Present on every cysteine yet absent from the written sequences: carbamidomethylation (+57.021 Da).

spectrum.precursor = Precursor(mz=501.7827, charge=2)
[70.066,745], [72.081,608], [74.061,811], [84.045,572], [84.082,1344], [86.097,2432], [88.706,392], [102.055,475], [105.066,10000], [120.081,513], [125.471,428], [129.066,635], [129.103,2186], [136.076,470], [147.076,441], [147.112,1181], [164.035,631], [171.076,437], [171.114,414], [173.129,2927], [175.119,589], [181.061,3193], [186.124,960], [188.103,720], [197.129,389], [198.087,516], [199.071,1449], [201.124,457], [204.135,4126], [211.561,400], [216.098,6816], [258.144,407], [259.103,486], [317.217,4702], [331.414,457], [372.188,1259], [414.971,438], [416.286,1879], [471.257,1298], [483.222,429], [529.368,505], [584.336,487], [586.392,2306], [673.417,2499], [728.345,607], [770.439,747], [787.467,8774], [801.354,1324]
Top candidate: SQNSGLVLGK
Estimated confidence: 99%
Mods: none | Elemental formula: C42H75N13O15 | Monoisotopic mass: 1001.5506 Da | Precursor error: +0.3 ppm | Cleavages seen: 8 of 9 | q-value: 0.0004 | Precursor neutral mass: 1001.551 Da | Residues the ladder does not order: S1-Q2
Peak assignments:
- y1, 147.112
- y2, 204.135
- y3, 317.217
- y4, 416.286
- y5, 529.368
- y6, 586.392
- y7, 673.417
- y8, 787.467
- b2, 216.098
- y1-H2O, 129.103
- y2-H2O, 186.124
- y8-NH3, 770.439
- b2-H2O, 198.087
- b2-NH3, 199.071
- a2, 188.103
- internal GL, 171.114
- internal SGL, 258.144
- internal NSG, 259.103
- internal NSGL, 372.188
- imm. V, 72.081
- imm. Q-NH3, 84.045
- imm. K-NH3, 84.082
- imm. L/I, 86.097

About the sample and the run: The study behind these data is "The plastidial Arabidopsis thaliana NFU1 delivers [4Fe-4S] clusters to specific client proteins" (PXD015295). The sample was prepared from Arabidopsis thaliana. Sample details: material: seedlings; time: 14 days; extract: anti-GFP co-immunoprecipitate. Protease used: trypsin. Run on Q Exactive. Fragment m/z values are singly charged equivalents where a charge could be assigned, and as recorded otherwise.